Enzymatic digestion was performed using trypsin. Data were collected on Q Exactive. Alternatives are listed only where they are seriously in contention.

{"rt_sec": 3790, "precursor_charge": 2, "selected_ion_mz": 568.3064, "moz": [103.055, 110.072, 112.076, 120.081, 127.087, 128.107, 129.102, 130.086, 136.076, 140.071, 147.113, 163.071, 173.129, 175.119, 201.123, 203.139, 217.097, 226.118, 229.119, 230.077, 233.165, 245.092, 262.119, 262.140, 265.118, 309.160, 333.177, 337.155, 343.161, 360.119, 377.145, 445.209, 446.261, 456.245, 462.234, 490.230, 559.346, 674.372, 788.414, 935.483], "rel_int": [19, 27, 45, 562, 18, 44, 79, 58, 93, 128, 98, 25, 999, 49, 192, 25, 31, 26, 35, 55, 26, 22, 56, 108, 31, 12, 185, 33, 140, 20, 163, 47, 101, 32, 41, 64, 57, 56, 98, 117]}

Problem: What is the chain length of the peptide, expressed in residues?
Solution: Its length is 10 residues.

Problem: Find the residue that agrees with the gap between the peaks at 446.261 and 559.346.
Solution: Delta = 113.085; match: leucine or isoleucine (L/I) (residue mass 113.084).

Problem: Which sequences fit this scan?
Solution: SLFNDLIADK [secure, 99%]

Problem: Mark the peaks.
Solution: {"120.081": "imm F", "129.102": "y1-H2O", "130.086": "y1-NH3", "147.113": "y1", "173.129": "a2", "201.123": "b2", "229.119": "internal DL", "230.077": "internal ND", "262.119": "internal FN", "262.140": "y2", "333.177": "y3", "343.161": "internal NDL", "377.145": "internal FND", "445.209": "b4-NH3", "446.261": "y4", "456.245": "internal NDLI", "462.234": "b4", "490.230": "internal LFND", "559.346": "y5", "674.372": "y6", "788.414": "y7", "935.483": "y8"}

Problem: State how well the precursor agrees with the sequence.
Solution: The error is +5.4 ppm, given a calculated m/z of 568.3033.

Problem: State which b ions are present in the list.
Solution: b2 and b4.

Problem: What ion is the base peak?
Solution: At m/z 173.129 the ion is a2, which denotes the first 2 residues (SL), charge 1+, minus CO.